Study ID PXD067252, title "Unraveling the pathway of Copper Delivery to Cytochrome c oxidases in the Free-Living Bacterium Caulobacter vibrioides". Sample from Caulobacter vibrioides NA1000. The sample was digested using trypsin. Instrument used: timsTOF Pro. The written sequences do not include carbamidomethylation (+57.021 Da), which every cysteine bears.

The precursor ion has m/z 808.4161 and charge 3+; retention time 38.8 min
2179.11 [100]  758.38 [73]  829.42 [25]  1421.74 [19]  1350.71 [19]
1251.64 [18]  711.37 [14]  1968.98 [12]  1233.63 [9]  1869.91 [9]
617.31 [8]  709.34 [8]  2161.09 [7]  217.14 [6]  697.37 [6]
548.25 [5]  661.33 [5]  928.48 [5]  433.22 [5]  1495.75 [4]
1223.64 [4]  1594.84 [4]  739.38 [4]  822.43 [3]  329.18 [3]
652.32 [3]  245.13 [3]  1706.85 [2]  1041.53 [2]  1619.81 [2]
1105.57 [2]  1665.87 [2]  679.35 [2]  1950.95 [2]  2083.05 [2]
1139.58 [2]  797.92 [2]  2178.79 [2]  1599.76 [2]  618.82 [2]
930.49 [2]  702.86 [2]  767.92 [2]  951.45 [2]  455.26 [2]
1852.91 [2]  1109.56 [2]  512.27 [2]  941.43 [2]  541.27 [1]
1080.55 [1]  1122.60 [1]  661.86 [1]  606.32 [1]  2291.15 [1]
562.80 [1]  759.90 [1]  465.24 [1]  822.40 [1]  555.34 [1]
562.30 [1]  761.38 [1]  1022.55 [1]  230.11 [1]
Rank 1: MIPLVYSHPEVTQVAPLDGSGGR (confident)
PTMs: none | Elemental formula: C107H171N29O33S | Calculated mass: 2422.2315 Da | Error: -2.1 ppm | Backbone bonds with an ion: 12 of 22 | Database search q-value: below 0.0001 | Measured neutral mass: 2422.226 Da
Assigned peaks: 217.14 [a2], 230.11 [TQ internal], 245.13 [b2], 433.22 [y5], 455.26 [b4], 548.25 [y6], 661.33 [y7], 697.37 [PLVYSH internal], 739.38 [b13-H2O 2+], 758.38 [y8], 797.92 [b14 2+], 829.42 [y9], 928.48 [y10], 1041.53 [y20 2+], 1139.58 [y12-H2O], 1495.75 [b13], 1594.84 [b14], 1619.81 [y16], 1665.87 [b15], 1706.85 [y17], 1869.91 [y18], 1950.95 [y19-H2O], 1968.98 [y19], 2161.09 [y21-H2O], 2179.11 [y21]
Probable second peptide in the scan: AGNPDLKPQVTDSFELGWQYR (3+, m/z 807.73): 652.32 [y4], 709.34 [y5], 822.43 [y6], 1599.76 [b15]